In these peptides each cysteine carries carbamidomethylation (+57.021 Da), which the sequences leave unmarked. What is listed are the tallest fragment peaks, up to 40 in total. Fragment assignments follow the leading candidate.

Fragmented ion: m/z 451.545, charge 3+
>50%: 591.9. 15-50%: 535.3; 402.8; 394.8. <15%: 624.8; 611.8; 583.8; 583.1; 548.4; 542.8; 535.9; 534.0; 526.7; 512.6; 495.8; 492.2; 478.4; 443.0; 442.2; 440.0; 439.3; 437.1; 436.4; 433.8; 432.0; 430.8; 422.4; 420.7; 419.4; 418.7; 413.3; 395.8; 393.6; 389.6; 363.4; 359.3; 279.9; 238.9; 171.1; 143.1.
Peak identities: {"a2": 171.1}
Suggested sequence: TPSLLS(+79.97)SPGNSGR
How sure: 0.25
Also possible: TPSLLSS(+79.97)PGNSGR (confidence 0.20); TPSLLSSPGNS(+79.97)GR (confidence 0.05); something else (confidence 0.50)
The site of the modification is ambiguous.

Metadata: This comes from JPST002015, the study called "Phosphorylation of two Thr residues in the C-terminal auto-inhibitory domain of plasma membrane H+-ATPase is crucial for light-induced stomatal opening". The material is from Arabidopsis thaliana. Sample details: material: guard cell protoplasts; extract: phosphopeptides (HAMMOC enrichment). Proteins were subjected to digestion with trypsin. The measurements were made on LTQ Orbitrap. Expect fragment mass errors of up to 0.5 m/z.